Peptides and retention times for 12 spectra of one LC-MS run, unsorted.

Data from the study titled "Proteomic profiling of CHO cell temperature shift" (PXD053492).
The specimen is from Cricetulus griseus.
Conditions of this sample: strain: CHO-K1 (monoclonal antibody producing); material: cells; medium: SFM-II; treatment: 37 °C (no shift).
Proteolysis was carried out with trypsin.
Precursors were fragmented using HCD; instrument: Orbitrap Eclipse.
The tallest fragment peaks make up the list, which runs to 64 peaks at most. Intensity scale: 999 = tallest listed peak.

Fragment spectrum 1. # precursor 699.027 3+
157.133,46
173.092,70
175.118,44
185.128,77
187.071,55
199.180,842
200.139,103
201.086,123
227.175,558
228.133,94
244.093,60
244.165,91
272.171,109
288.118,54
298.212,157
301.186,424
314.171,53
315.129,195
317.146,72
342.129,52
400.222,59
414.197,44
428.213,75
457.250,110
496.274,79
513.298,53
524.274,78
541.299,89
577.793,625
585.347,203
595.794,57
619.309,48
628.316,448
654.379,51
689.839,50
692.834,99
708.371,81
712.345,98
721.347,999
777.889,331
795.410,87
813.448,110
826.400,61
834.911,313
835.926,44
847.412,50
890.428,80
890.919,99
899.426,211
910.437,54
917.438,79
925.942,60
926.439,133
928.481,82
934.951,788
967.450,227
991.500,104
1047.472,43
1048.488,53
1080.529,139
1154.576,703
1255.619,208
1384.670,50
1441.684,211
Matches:
  ILAENLGETPEDLDKGQPR	0.99
Explained peaks: 157.13 internal-LA-CO, 173.09 internal-AE-CO, 175.12 y1, 185.13 internal-LA, 187.07 internal-GE, 199.18 a2, 200.14 internal-NL-CO, 201.09 internal-AE, 227.18 b2, 228.13 internal-NL, 244.09 internal-EN, 272.17 y2, 288.12 internal-GET, 298.21 b3, 314.17 internal-LAE, 315.13 internal-AEN, 342.13 internal-PED, 414.20 internal-ENLG, 428.21 internal-LAEN, 457.25 y4, 513.30 a5, 524.27 b5-NH3, 541.30 b5, 577.79 y10^2, 585.35 y5, 619.31 y11-H2O^2, 628.32 y11^2, 654.38 b6, 692.83 y12^2, 712.35 y13-H2O^2, 721.35 y13^2, 777.89 y14^2, 813.45 y7, 826.40 y15-NH3^2, 834.91 y15^2, 890.43 y16-H2O^2, 890.92 y16-NH3^2, 899.43 y16^2, 925.94 y17-H2O^2, 926.44 y17-NH3^2, 928.48 y8, 934.95 y17^2, 991.50 y18^2, 1154.58 y10, 1255.62 y11, 1384.67 y12, 1441.68 y13
Likely co-fragmented peptide: TSQLGDSPFYPGK (2+, m/z 698.84): 301.19 y3, 317.15 b3, 708.37 y6, 967.45 y9, 1080.53 y10
Eluted at 69.0 min

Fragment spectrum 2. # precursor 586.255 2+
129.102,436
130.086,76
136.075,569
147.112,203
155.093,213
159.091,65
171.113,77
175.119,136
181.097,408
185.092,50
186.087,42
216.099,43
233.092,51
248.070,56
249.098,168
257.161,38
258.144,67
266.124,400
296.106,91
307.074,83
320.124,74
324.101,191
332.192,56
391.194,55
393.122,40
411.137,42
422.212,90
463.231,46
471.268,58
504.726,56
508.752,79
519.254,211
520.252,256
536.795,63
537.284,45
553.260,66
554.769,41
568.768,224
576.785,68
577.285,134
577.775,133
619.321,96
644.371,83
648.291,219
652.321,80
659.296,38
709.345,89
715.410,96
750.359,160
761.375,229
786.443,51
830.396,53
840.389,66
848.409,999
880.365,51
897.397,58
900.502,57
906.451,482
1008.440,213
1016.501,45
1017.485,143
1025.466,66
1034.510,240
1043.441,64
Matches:
  YC[Carbamidomethyl]SLEQSER	0.99
Explained peaks: 136.08 imm(Y), 175.12 y1, 296.11 a2, 324.10 b2, 391.19 y3, 393.12 b3-H2O, 411.14 b3, 504.73 y8^2, 519.25 y4, 648.29 y5, 761.38 y6, 830.40 y7-H2O, 848.41 y7, 1008.44 y8
Eluted at 32.0 min

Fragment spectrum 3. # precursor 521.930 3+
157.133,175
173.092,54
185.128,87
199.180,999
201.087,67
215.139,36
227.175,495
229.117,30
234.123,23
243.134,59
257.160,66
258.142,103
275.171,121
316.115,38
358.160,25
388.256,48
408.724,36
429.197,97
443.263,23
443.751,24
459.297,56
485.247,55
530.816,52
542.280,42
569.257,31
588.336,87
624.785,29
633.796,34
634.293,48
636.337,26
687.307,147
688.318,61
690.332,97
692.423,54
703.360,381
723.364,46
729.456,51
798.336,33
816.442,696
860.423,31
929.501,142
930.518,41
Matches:
  ALLENYHSVFDQK	0.99
Explained peaks: 157.13 a2, 185.13 b2, 257.16 y2-H2O, 258.14 y2-NH3, 275.17 y2, 624.79 y10-H2O^2, 633.80 y10^2, 634.29 y10^2+i, 636.34 y5, 690.33 y11^2, 723.36 y6, 860.42 y7
Likely co-fragmented peptide: LLIDEAIQK (2+, m/z 521.81): 227.18 b2, 388.26 y3, 588.34 y5, 703.36 y6, 816.44 y7
Eluted at 72.0 min

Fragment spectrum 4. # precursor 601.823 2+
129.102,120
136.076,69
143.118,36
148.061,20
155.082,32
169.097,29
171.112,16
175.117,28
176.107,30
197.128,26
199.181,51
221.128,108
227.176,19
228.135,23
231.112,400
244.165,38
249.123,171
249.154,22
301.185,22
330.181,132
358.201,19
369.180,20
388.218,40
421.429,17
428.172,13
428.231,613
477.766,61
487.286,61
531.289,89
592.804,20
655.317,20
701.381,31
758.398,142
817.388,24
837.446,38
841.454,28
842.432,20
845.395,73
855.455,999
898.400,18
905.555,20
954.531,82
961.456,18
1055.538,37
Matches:
  FTVPGVDVSGPK	0.99
Explained peaks: 129.10 y1-H2O, 155.08 internal-PG, 197.13 internal-VP, 221.13 a2, 231.11 b2-H2O, 244.17 y2, 249.12 b2, 301.19 y3, 330.18 b3-H2O, 388.22 y4, 428.23 y9^2, 477.77 y10^2, 487.29 y5, 701.38 y7, 758.40 y8, 837.45 y9-H2O, 855.46 y9, 954.53 y10
Eluted at 78.5 min

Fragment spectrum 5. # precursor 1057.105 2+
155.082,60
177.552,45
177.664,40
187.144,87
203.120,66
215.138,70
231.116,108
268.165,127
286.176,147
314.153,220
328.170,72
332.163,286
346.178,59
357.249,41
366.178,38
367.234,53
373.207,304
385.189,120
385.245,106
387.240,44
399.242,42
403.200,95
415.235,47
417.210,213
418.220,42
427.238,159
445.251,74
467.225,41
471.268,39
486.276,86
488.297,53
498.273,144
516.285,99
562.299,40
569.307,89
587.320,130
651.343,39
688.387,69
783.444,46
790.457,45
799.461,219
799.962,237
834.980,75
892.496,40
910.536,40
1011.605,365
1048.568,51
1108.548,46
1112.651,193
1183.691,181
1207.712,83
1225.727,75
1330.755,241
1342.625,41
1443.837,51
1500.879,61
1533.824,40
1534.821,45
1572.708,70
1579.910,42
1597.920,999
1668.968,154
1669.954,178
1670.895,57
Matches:
  VMTIAPGLFATPLLTTLPEK	0.99
Explained peaks: 155.08 internal-PG, 187.14 internal-TI-CO, 203.12 a2, 215.14 internal-TI, 231.12 b2, 268.17 internal-PGL, 286.18 internal-TIA, 314.15 b3-H2O, 328.17 internal-MTI-H2O, 332.16 b3, 346.18 internal-MTI, 373.21 y3, 415.24 internal-PGLF, 417.21 internal-FATP, 427.24 b4-H2O, 445.25 b4, 498.27 b5-H2O, 516.29 b5, 587.32 internal-PGLFAT, 688.39 y6, 783.44 b8, 790.46 y15-H2O^2, 799.46 y15^2, 799.96 y15^2+i, 834.98 y16^2, 1011.61 y9, 1112.65 y10, 1183.69 y11, 1330.76 y12, 1443.84 y13, 1500.88 y14, 1579.91 y15-H2O, 1597.92 y15, 1668.97 y16
Eluted at 133.1 min

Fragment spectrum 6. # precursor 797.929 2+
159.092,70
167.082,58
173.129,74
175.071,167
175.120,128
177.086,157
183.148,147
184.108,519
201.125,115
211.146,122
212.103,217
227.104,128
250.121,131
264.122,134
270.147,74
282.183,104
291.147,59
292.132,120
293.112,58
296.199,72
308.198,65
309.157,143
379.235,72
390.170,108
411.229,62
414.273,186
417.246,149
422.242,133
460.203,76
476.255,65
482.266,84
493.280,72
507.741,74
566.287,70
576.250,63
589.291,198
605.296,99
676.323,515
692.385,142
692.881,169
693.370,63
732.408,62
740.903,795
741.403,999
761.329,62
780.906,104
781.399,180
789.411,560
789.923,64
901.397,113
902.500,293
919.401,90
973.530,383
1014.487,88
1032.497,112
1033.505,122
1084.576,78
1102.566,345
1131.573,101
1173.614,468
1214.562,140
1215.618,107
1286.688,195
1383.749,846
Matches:
  NPPLAEALLSGDLER	0.90
Explained peaks: 173.13 internal-LS-CO, 175.12 y1, 183.15 internal-PL-CO, 184.11 a2, 201.13 internal-LS, 211.15 internal-PL, 212.10 b2, 282.18 internal-PLA, 291.15 b3-H2O, 292.13 b3-NH3, 308.20 internal-PPL, 309.16 b3, 379.24 internal-PPLA, 417.25 y3, 422.24 b4, 476.26 b5-NH3, 493.28 b5, 589.29 y5, 605.30 b6-NH3, 676.32 y6, 692.39 y13^2, 692.88 y13^2+i, 693.37 b7, 740.90 y14^2, 741.40 y14^2+i, 789.41 y7, 902.50 y8, 973.53 y9, 1084.58 y10-H2O, 1102.57 y10, 1173.61 y11, 1286.69 y12, 1383.75 y13
Eluted at 105.3 min

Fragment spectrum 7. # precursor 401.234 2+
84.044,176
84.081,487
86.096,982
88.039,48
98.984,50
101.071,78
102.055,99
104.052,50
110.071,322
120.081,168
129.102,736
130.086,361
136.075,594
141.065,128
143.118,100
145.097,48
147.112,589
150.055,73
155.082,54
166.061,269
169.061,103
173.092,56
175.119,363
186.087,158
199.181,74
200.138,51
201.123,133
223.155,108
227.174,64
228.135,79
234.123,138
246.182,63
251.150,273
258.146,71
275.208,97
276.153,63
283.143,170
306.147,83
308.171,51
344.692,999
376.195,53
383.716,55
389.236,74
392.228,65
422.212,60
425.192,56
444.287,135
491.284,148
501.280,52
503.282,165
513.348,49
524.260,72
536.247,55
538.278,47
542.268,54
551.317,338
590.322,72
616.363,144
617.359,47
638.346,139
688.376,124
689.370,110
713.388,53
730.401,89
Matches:
  IHGFTVK	0.98
Explained peaks: 84.08 imm(K-NH3), 86.10 imm(L/I), 110.07 imm(H), 120.08 imm(F), 129.10 y1-H2O, 130.09 y1-NH3, 147.11 y1, 201.12 internal-TV, 223.16 a2, 246.18 y2, 251.15 b2, 306.15 internal-GFT, 308.17 b3, 344.69 y6^2, 392.23 prec-H2O^2, 538.28 b5-H2O, 551.32 y5, 688.38 y6
Eluted at 31.7 min

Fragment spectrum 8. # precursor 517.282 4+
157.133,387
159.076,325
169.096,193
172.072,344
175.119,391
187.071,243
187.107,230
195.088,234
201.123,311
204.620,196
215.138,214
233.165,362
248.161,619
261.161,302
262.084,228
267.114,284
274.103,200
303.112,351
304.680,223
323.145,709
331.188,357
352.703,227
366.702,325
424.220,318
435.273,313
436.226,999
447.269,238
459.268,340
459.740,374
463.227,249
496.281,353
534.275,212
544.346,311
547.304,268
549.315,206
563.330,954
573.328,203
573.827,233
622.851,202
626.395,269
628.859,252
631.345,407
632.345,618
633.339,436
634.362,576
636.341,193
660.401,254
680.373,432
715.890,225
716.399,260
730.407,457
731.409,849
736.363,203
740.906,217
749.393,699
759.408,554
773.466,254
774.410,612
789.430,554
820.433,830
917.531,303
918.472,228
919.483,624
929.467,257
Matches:
  GHQLLSADVDIKELAVETK	0.99
Explained peaks: 195.09 b2, 248.16 y2, 274.10 internal-SAD, 323.15 b3, 436.23 b4, 459.27 y8^2, 547.30 y5, 549.32 b5, 573.33 y10^2, 573.83 y10^2+i, 622.85 y11^2, 636.34 b6, 660.40 y6, 680.37 y12^2, 715.89 y13^2, 759.41 y14^2, 789.43 y7, 917.53 y8
Likely co-fragmented peptide: APVEHVVADAGAFLR (3+, m/z 517.95): 169.10 b2, 175.12 y1, 435.27 y3, 563.33 y5, 633.34 b6, 749.39 y7, 820.43 y8, 918.47 b9
Eluted at 79.4 min

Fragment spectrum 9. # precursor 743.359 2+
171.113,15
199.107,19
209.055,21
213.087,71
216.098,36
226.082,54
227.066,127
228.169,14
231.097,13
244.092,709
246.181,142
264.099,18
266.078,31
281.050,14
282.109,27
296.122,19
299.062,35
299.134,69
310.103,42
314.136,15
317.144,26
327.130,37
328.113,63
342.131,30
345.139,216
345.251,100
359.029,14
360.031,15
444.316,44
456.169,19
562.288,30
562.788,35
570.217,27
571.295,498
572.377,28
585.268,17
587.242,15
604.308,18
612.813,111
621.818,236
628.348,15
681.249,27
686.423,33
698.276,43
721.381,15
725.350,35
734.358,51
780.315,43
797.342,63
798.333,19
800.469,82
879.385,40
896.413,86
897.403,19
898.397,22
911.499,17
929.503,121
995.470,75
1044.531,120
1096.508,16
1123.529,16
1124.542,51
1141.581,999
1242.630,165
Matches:
  DQTPDENNQVVVK	0.99
Explained peaks: 171.11 internal-TP-CO, 199.11 internal-TP, 213.09 internal-PD, 216.10 a2, 226.08 b2-H2O, 227.07 b2-NH3, 228.17 y2-H2O, 244.09 b2, 246.18 y2, 296.12 internal-TPD-H2O, 314.14 internal-TPD, 317.14 a3, 327.13 b3-H2O, 328.11 b3-NH3, 342.13 internal-PDE, 345.14 b3, 345.25 y3, 444.32 y4, 456.17 internal-PDEN, 562.29 y10-H2O^2, 562.79 y10-NH3^2, 570.22 internal-PDENN, 571.30 y10^2, 572.38 y5, 612.81 y11-H2O^2, 621.82 y11^2, 686.42 y6, 698.28 internal-PDENNQ, 734.36 prec-H2O^2, 800.47 y7, 911.50 y8-H2O, 929.50 y8, 1044.53 y9, 1141.58 y10, 1242.63 y11
Eluted at 42.5 min

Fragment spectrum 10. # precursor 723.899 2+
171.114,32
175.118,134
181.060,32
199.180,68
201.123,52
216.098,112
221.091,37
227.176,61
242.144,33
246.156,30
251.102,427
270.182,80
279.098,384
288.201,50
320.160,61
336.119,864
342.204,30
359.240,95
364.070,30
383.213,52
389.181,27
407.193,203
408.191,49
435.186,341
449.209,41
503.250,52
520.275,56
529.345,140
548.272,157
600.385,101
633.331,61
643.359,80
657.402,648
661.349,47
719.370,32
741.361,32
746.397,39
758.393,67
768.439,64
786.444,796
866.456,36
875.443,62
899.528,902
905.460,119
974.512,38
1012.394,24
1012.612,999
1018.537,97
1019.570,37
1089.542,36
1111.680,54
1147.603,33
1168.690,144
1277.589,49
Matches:
  DYGVLLEGAGIALR	0.99
Explained peaks: 171.11 internal-GI, 175.12 y1, 199.18 internal-LL-CO, 221.09 internal-YG, 227.18 internal-LL, 251.10 a2, 270.18 internal-GVL, 279.10 b2, 288.20 y2, 320.16 internal-YGV, 336.12 b3, 359.24 y3, 407.19 a4, 435.19 b4, 520.28 a5, 529.35 y5, 548.27 b5, 600.39 y6, 657.40 y7, 661.35 b6, 768.44 y8-H2O, 786.44 y8, 899.53 y9, 1012.61 y10, 1111.68 y11, 1168.69 y12
Eluted at 116.1 min

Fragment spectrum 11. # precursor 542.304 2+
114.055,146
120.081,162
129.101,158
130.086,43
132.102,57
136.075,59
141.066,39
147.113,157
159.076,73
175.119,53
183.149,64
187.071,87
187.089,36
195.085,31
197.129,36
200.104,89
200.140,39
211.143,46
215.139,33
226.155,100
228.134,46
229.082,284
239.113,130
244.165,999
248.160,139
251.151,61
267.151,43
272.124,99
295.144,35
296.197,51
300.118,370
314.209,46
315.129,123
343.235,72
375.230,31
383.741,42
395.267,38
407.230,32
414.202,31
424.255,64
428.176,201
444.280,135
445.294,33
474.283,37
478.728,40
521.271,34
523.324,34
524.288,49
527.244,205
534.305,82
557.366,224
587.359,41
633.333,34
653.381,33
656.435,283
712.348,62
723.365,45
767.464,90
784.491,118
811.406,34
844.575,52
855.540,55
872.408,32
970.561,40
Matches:
  [Acetyl]-ADAQVITVPK	0.99
Explained peaks: 114.06 b1, 129.10 y1-H2O, 130.09 y1-NH3, 147.11 y1, 159.08 internal-DA-CO, 187.07 internal-DA, 197.13 internal-VP, 200.10 internal-AQ, 200.14 internal-QV-CO, 215.14 internal-IT, 226.16 y2-H2O, 228.13 internal-QV, 229.08 b2, 244.17 y2, 272.12 a3, 296.20 internal-VIT-H2O, 300.12 b3, 314.21 internal-VIT, 315.13 internal-DAQ, 343.24 y3, 383.74 y7-H2O^2, 428.18 b4, 444.28 y4, 527.24 b5, 557.37 y5, 656.44 y6, 723.37 b7-H2O, 767.46 y7-NH3, 784.49 y7, 855.54 y8, 970.56 y9
Eluted at 80.5 min

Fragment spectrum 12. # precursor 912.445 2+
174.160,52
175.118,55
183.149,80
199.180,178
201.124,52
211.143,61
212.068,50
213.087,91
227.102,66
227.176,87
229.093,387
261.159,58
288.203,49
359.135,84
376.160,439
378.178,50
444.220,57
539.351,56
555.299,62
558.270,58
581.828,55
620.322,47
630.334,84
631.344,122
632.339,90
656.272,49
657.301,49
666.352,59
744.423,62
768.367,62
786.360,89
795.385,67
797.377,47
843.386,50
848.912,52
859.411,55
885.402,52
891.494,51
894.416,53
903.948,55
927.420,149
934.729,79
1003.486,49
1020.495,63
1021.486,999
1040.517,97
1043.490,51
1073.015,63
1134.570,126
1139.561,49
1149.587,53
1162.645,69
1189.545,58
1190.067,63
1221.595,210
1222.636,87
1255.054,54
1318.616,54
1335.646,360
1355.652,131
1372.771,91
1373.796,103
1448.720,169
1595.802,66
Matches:
  NNFLNSLPEEMSSLTK	0.99
Explained peaks: 183.15 internal-LP-CO, 201.12 internal-SL, 211.14 internal-LP, 212.07 b2-NH3, 227.10 internal-PE, 229.09 b2, 261.16 internal-FL, 359.14 b3-NH3, 376.16 b3, 666.35 y6, 795.39 y7, 903.95 prec-NH3^2, 1003.49 y9-H2O, 1021.49 y9, 1134.57 y10, 1221.60 y11, 1318.62 y12-NH3, 1335.65 y12, 1448.72 y13, 1595.80 y14
Eluted at 111.3 min